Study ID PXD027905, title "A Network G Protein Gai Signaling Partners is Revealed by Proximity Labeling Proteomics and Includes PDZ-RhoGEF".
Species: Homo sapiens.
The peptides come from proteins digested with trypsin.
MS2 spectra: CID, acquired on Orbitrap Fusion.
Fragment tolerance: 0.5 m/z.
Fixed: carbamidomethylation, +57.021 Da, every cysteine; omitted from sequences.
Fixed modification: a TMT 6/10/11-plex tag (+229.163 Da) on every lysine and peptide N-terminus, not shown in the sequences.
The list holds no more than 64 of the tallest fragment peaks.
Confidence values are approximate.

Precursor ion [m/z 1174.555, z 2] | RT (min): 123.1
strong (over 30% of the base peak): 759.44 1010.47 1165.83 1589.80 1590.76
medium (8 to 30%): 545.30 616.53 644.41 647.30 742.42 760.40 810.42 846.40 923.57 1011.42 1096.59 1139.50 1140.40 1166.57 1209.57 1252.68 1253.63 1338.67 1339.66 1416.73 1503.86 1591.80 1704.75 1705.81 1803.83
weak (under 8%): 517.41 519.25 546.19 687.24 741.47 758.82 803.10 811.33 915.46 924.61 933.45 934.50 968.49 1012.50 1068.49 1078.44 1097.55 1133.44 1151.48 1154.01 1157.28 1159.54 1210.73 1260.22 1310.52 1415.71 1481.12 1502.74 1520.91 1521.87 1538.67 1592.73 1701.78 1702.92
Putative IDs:
- NSNVDSSYLESLYQSCPR - almost certain, 99%
Mods: only the fixed ones; Formula: C96[13C]4H155N26[15N]O36S; Calculated monoisotopic mass: 2347.0953 Da; Matched intensity: 74%; Bonds covered: 12 of 17; Observed mass: 2347.095 Da; Order not fixed by the main ion series: N1-N3, S15-R18
Identified fragments: 517.41 -> a3, 519.25 -> y4, 545.30 -> b3, 546.19 -> b3 isotope, 616.53 -> a4, 644.41 -> b4, 647.30 -> y5, 741.47 -> b5-H2O, 742.42 -> b5-NH3, 759.44 -> b5, 760.40 -> b5 isotope, 810.42 -> y6, 811.33 -> y6 isotope, 846.40 -> b6, 915.46 -> b7-H2O, 923.57 -> y7, 924.61 -> y7 isotope, 933.45 -> b7, 1010.47 -> y8, 1011.42 -> y8 isotope, 1068.49 -> a8, 1078.44 -> b8-H2O, 1096.59 -> b8, 1097.55 -> b8 isotope, 1139.50 -> y9, 1140.40 -> y9 isotope, 1165.83 -> parent-H2O++, 1209.57 -> b9, 1210.73 -> b9 isotope, 1252.68 -> y10, 1253.63 -> y10 isotope, 1338.67 -> b10, 1339.66 -> b10 isotope, 1415.71 -> y11, 1502.74 -> y12, 1520.91 -> b12-H2O, 1538.67 -> b12, 1589.80 -> y13, 1701.78 -> b13, 1704.75 -> y14, 1705.81 -> y14 isotope, 1803.83 -> y15